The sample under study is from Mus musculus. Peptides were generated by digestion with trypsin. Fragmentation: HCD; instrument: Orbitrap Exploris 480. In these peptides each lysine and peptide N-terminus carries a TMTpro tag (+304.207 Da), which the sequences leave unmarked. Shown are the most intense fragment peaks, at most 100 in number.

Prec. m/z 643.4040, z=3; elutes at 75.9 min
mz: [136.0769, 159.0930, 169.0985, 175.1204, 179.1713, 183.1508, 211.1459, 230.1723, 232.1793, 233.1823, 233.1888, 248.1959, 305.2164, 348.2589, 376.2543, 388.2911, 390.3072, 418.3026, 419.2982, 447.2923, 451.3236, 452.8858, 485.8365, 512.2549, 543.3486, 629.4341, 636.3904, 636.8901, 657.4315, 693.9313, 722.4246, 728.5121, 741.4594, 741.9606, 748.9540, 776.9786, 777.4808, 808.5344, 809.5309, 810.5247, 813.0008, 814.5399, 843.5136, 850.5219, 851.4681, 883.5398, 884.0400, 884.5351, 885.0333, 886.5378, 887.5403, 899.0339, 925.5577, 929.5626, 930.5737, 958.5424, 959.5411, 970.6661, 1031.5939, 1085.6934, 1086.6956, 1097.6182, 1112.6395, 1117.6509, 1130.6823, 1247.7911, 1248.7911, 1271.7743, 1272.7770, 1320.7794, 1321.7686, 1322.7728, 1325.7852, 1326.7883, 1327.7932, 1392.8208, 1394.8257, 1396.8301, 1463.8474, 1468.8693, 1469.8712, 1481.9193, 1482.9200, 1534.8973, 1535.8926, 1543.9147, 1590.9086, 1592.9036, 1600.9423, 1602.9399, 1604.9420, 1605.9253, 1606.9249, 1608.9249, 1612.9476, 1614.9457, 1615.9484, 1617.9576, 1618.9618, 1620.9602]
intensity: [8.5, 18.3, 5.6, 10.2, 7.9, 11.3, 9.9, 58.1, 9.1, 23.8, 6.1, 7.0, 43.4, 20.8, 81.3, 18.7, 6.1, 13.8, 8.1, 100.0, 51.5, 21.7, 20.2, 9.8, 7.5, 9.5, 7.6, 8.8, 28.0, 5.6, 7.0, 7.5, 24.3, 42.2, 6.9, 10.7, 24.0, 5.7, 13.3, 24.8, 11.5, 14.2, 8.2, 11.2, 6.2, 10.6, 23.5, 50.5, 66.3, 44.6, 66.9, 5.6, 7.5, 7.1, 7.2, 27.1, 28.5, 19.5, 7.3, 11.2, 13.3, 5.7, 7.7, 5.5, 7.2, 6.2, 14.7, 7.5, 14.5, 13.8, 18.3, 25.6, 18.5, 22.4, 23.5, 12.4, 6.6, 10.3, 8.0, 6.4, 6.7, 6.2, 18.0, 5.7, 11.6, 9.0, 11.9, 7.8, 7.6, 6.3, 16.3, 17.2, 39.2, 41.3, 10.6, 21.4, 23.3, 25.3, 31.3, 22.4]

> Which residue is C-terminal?
Lysine (K)

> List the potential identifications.
AAPLWDSKK
Confidence in the match: firm, 99%
Other candidates: none in contention

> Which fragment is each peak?
451.3236 [y1] | 970.6661 [y3] | 485.8365 [y3^2] | 1085.6934 [y4] | 543.3486 [y4^2] | 1271.7743 [y5] | 636.3904 [y5^2] | 1481.9193 [y7] | 741.4594 [y7^2] | 776.9786 [y8^2] | 376.2543 [b1] | 447.2923 [b2] | 657.4315 [b4] | 843.5136 [b5] | 958.5424 [b6] | 348.2589 [a1] | 419.2982 [a2] | 629.4341 [a4] | 512.2549 [PLWD internal] | 1031.5939 [PLWDSK internal] | 159.0930 [Imm-W] | 305.2164 [cleaved tag] | 636.8901 [y5^2 M+1] | 741.9606 [y7^2 M+1] | 959.5411 [b6 M+1] | 1086.6956 [y4 M+1]

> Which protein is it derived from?
5'-AMP-activated protein kinase subunit gamma-1 (Prkag1, O54950), residues 70 to 78 (shared; other genes: 2).

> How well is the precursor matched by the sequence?
Compared with the calculated m/z (643.3977), the error amounts to +9.8 ppm.

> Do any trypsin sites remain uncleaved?
The missed-cleavage count is 1, with no cut after K8.